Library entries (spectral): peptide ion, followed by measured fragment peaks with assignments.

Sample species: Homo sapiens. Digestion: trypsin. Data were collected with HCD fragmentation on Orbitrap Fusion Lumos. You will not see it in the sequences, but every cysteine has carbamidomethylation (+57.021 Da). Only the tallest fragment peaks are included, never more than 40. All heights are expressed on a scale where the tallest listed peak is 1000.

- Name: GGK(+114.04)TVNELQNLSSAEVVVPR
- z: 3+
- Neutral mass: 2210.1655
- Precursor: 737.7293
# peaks
943.521  1000 [y9];
856.489  488 [y8];
470.310  296 [y4];
569.378  282 [y5];
698.421  281 [y6];
769.457  223 [y7];
272.172  216 [y2];
1170.648  183 [y11];
178.207  182;
178.226  180;
371.240  172 [y3];
800.391  158 [b7];
357.188  126 [b3];
913.474  121 [b8];
1155.573  108 [b10];
1041.540  107 [b9];
1056.603  100 [y10];
557.304  90 [b5];
578.289  64 [b10(2+)];
255.145  56 [y2-NH3];
943.311  56;
907.496  55;
634.829  55 [b11(2+)];
244.093  53 [int. NE];
1298.695  51 [y12];
243.109  50 [int. QN];
712.371  47;
626.328  46;
1059.556  46;
458.236  45 [b4];
635.820  45;
175.117  45 [y1];
1266.643  44;
556.299  43;
200.139  43;
783.191  43;
879.462  43;
201.123  42 [int. TV];
443.229  40;
632.172  38
Match probability: 99%